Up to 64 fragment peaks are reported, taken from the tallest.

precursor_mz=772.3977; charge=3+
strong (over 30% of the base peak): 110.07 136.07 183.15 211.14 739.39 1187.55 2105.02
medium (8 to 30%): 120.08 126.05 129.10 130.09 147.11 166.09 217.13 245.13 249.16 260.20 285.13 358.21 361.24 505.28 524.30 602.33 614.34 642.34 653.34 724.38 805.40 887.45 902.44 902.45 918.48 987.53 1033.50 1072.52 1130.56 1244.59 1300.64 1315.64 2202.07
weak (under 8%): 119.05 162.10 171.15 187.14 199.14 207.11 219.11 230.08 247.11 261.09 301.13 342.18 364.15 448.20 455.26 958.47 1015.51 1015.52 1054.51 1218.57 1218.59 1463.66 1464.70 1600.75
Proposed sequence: LPPFLFHYIDGGAYAEYTLK (prob. 99%)
Modified residues: none
Error: +1.7 ppm
Matched intensity: 79%
Bond coverage: 16 of 19
Order not fixed by the main ion series: P3-F4, L5-F6, H7-Y8
Peak annotations:
- y1, 147.11
- y2, 260.20
- y3, 361.24
- y4, 524.30
- y5, 653.34
- y6, 724.38
- y7, 887.45
- y8, 958.47
- y9, 1015.51
- y10, 1072.52
- y11, 1187.55
- y12, 1300.64
- y14, 1600.75
- y18, 2105.02
- y19, 2202.07
- b2, 211.14
- b4, 455.26
- b8, 1015.52
- y1-H2O, 129.10
- y1-NH3, 130.09
- y10-H2O, 1054.51
- a2, 183.15
- a8, 987.53
- int PF-CO, 217.13
- int DGG, 230.08
- int PF, 245.13
- int FH, 285.13
- int HY, 301.13
- int PPF, 342.18
- int PFL, 358.21
- int YAE, 364.15
- int FHY, 448.20
- int PFLF, 505.28
- int PPFLF, 602.33
- int PFLFH, 642.34
- int PPFLFH, 739.39
- int PFLFHY, 805.40
- H immonium, 110.07
- F immonium, 120.08
- Y immonium, 136.07

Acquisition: Digestion enzyme: trypsin. Spectra from Q Exactive. The software merged each recognised isotope cluster into one peak at charge 1.